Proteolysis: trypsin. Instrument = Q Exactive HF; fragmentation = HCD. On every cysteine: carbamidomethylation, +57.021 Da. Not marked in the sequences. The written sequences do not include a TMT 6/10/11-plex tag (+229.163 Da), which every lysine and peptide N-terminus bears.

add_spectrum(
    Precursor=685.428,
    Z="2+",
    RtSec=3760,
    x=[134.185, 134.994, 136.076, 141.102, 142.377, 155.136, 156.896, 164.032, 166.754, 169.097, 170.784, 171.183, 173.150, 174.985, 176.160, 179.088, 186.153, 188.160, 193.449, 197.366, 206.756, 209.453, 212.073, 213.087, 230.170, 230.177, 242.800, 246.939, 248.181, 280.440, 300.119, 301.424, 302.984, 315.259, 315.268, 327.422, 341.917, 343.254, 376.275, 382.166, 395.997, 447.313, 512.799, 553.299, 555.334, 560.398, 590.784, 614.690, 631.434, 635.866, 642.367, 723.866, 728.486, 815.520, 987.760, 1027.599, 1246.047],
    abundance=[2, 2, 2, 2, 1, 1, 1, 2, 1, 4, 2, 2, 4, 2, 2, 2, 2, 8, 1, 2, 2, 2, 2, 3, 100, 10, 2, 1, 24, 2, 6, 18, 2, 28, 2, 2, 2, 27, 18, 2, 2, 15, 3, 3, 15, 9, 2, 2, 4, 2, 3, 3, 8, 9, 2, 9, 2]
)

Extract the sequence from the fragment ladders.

Neutral precursor mass: 1368.841 Da, from m/z 685.428 at charge 2+.

y ions: C-terminus first, starting mass water plus a proton (19.018):
y1 376.275: +357.257 = K(+229.16)
y2 447.313: +71.038 = A
y3 560.398: +113.085 = L/I
y4 631.434: +71.036 = A
y5 728.486: +97.052 = P
y6 815.520: +87.034 = S
y8 1027.599: +212.079 = a gap that may be D + P (this step gives no order)
Subtracting the last y ion from MH+: 342.25 = L/I with the terminal +229.16

The b ladder begins at 1.007 (a proton) and is read from the N-terminus:
b1 343.254: +342.247 = L/I with the terminal +229.16
b3 555.334: +212.080 = a gap that may be D + P (this step gives no order)
b4 642.367: +87.033 = S

Together the steps give L[212.080 Da]SPALAK, with each open stretch written as its mass. Any L could be I.

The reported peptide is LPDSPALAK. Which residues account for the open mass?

- PD: calculated 212.080, observed 212.080
The peptide's calculated mass is 1368.838 Da.

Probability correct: 0.99
Ions assigned: 376.275 -> y1 +K | 447.313 -> y2 +A | 560.398 -> y3 +L | 631.434 -> y4 +A | 728.486 -> y5 +P | 815.520 -> y6 +S | 1027.599 -> y8 +PD | 343.254 -> b1 +L | 555.334 -> b3 +PD | 642.367 -> b4 +S | 315.259 -> a1 | 300.119 -> int. PDS | 230.170 -> tag ion